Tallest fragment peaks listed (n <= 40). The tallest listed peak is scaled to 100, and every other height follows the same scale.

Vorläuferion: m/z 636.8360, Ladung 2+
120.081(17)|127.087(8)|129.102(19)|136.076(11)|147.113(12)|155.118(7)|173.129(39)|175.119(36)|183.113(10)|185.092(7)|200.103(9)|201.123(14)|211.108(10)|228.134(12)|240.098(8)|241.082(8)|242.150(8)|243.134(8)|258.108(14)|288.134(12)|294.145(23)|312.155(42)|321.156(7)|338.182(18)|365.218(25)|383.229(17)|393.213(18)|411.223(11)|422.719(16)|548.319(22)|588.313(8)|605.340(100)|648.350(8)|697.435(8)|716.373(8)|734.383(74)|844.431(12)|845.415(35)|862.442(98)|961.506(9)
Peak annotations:
- y1, 175.119
- y2, 338.182
- y4, 548.319
- y5, 605.340
- y6, 734.383
- y7, 862.442
- y8, 961.506
- b2, 211.108
- b3, 312.155
- b4, 411.223
- y2-NH3, 321.156
- y5-NH3, 588.313
- y6-H2O, 716.373
- y7-H2O, 844.431
- y7-NH3, 845.415
- y7-H2O++, 422.719
- b3-H2O, 294.145
- b4-H2O, 393.213
- a2, 183.113
- a4, 383.229
- internal-VT-CO, 173.129
- internal-VT, 201.123
- internal-VQ, 228.134
- internal-QE-H2O, 240.098
- internal-QE, 258.108
- Y immonium, 136.076
Leading candidate: [Gln->pyro-Glu]-QVTVQEGPLYR
Posterior probability: 0.99
Mods: cyclisation to pyroglutamate on the N-terminus; Molecular formula: C57H89N15O18; Intensity explained: 81%; Protein's organism: Homo sapiens

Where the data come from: The sample was prepared from Homo sapiens. Protease for the digest: trypsin. The peptide ions were fragmented by HCD.